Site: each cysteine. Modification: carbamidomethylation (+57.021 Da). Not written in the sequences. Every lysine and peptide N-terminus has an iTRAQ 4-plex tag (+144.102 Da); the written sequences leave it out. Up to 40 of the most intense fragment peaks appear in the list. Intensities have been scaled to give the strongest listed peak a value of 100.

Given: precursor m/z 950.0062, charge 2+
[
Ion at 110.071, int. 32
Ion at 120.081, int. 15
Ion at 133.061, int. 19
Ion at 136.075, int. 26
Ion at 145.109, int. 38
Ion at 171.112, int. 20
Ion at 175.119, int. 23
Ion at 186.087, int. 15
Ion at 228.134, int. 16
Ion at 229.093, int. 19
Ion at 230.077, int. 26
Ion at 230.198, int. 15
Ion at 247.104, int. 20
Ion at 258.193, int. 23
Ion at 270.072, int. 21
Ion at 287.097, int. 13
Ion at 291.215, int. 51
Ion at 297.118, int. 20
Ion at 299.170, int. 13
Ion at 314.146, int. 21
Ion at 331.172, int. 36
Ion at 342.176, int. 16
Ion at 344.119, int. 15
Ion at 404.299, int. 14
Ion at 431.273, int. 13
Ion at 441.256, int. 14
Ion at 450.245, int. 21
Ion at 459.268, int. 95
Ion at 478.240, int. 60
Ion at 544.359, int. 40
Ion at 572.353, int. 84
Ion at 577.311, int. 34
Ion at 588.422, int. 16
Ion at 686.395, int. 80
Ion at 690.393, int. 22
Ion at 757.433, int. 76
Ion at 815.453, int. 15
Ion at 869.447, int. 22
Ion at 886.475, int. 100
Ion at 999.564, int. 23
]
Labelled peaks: y1 +N = 133.061; y2 +N = 247.104; b1 +I = 258.193; b3 +SN = 459.268; b4 +I = 572.353; b5 +N = 686.395; b6 +A = 757.433; b7 +E = 886.475; b8 +I = 999.564; y2-H2O = 229.093; y2-NH3 = 230.077; y3-NH3 = 287.097; y4-NH3 = 344.119; b3-H2O = 441.256; b7-NH3 = 869.447; a1 = 230.198; a3 = 431.273; a4 = 544.359; int GL = 171.112; int NA = 186.087; int NI = 228.134; int INA = 299.170; int QQG = 314.146; int NIN = 342.176; cleaved tag = 145.109
Best match: ISNINAEIQQGLLGGNN (0.99)
Chemical formula: C77[13C]3H135N24[15N]O28
Error: -0.0 ppm
Bonds covered: 9 of 16
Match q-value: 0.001
Observed mass: 1897.998 Da
Order not fixed by the main ion series: S2-N3, Q9-G15

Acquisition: Sample source (organism): Mus musculus. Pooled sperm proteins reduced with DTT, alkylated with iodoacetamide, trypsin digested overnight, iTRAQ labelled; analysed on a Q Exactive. Protease used: trypsin. Analysis was carried out on Q Exactive.